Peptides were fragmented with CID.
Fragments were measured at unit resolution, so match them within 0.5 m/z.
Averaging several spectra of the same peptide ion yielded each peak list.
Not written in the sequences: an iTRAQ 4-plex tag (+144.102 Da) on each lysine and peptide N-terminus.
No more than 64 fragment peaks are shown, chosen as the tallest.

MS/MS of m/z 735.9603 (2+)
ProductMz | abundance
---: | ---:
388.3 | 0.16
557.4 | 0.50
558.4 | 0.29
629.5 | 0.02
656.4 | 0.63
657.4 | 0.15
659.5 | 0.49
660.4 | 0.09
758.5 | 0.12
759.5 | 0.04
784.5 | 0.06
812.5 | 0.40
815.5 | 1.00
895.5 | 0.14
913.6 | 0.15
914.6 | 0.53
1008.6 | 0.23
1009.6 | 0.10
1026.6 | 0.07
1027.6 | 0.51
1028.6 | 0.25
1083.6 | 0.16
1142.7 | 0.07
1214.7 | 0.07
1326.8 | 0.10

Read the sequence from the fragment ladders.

The precursor m/z of 735.9603 at charge 2+ translates to a neutral mass of 1469.906 Da.

Starting from water plus a proton (19.018), the y series reads from the C-terminus:
y2 388.3: +369.3 = perhaps K(+144.10) + P (order unknown)
y4 558.4: +170.1 = perhaps A + V, or G + L/I (order unknown)
y5 659.5: +101.1 = T
y6 758.5: +99.0 = V
y7 815.5: +57.0 = G
y8 914.6: +99.1 = V
y9 1027.6: +113.0 = L/I
y10 1142.7: +115.1 = D
The whole peptide (MH+) lies 328.2 above the last y ion, matching perhaps A + L/I, or P + S, after taking off the terminal +144.10 (order unknown)

The b-ion series, read from the N-terminus, with a start of 1.007 (one proton):
b? 557.4: +556.4 = a gap, left open
b? 656.4: +99.0 = V
b? 812.5: +156.1 = perhaps R, or G + V (order unknown)
b? 913.6: +101.1 = T
b? 1026.6: +113.0 = L/I
b? 1083.6: +57.0 = G
Subtracting water and the last b ion from MH+: 369.3 = perhaps K(+144.10) + P (order unknown)

Together the steps give <328.2>DLVGVTLG<369.3>, with each open stretch written as its mass. L is written for L/I.

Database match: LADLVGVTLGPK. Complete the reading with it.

328.2 = [iTRAQ4plex]-LA (calculated 328.223)
369.3 = PK[iTRAQ4plex] (calculated 369.250)
Total: 1469.906 Da calculated, 1469.906 Da from the precursor.

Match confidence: secure, 99%
Matched peaks: y2 (388.3) | y4 (558.4) | y5 (659.5) | y6 (758.5) | y7 (815.5) | y8 (914.6) | y9 (1027.6) | y10 (1142.7) | b4 (557.4) | b5 (656.4) | b7 (812.5) | b8 (913.6) | b9 (1026.6) | b10 (1083.6) | b8-H2O (895.5) | b9-H2O (1008.6) | a7 (784.5) | b5 iso1 (657.4) | y5 iso1 (660.4) | y6 iso1 (759.5) | b9-H2O iso1 (1009.6) | y9 iso1 (1028.6)